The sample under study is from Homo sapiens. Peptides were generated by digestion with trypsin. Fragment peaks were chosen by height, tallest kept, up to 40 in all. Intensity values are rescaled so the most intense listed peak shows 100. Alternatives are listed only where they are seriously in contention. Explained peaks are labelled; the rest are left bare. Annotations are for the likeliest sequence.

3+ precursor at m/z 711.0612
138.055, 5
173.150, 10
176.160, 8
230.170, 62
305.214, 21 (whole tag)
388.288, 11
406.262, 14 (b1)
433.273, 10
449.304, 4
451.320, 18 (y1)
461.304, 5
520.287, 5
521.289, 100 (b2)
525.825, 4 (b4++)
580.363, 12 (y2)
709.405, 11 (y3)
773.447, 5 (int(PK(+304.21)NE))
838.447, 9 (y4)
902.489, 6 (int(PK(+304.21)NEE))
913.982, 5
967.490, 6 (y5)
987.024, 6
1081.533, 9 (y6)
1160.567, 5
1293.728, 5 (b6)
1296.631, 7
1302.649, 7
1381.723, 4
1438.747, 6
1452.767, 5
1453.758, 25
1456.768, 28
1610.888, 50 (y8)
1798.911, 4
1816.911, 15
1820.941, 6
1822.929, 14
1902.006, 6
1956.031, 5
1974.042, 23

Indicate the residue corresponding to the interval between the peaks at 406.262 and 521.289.
A residue mass of 115.027, that of aspartate (D), matches the observed gap of 115.027.

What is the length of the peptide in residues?
10 residues in total.

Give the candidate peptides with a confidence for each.
(+304.21)-TDPK(+304.21)NEEEEK(+304.21) - 0.99